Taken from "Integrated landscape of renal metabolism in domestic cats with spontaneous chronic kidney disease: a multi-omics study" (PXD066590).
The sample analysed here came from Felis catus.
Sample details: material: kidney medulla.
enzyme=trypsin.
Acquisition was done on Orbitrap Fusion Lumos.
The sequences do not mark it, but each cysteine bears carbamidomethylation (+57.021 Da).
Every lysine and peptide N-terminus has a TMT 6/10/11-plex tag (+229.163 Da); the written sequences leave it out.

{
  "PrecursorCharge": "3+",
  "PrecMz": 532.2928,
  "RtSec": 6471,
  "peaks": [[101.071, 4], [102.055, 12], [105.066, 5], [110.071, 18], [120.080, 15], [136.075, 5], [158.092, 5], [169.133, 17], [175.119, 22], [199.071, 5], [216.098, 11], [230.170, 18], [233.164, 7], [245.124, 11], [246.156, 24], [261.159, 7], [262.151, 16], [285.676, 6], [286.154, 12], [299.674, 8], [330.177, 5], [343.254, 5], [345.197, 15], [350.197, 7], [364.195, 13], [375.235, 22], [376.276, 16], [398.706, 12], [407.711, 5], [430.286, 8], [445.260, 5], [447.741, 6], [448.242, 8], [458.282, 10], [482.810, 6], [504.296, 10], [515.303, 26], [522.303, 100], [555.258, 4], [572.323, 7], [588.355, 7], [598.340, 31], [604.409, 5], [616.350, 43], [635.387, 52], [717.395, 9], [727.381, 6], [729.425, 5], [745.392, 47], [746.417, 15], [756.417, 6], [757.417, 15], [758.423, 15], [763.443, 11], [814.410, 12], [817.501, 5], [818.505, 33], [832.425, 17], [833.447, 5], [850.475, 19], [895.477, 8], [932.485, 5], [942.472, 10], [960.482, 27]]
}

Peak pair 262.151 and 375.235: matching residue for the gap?
A residue mass of 113.084, that of leucine or isoleucine (L/I), matches the observed gap of 113.084.

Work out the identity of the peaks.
[(175.119, "y1 +R"), (262.151, "y2 +S"), (375.235, "y3 +I"), (522.303, "y4 +F"), (635.387, "y5 +I"), (763.443, "y6 +Q"), (850.475, "y7 +S"), (345.197, "b1 +D"), (458.282, "b2 +L"), (515.303, "b3 +G"), (616.350, "b4 +T"), (745.392, "b5 +E"), (832.425, "b6 +S"), (960.482, "b7 +Q"), (158.092, "y1-NH3"), (245.124, "y2-NH3"), (504.296, "y4-H2O"), (746.417, "y6-NH3"), (833.447, "y7-NH3"), (598.340, "b4-H2O"), (727.381, "b5-H2O"), (814.410, "b6-H2O"), (942.472, "b7-H2O"), (430.286, "a2"), (588.355, "a4"), (717.395, "a5"), (932.485, "a7"), (216.098, "SQ internal"), (233.164, "IF-CO internal"), (261.159, "IF internal"), (101.071, "imm(Q)"), (102.055, "imm(E)"), (120.080, "imm(F)"), (230.170, "cleaved tag")]

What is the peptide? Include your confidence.
DLGTESQIFISR [0.99]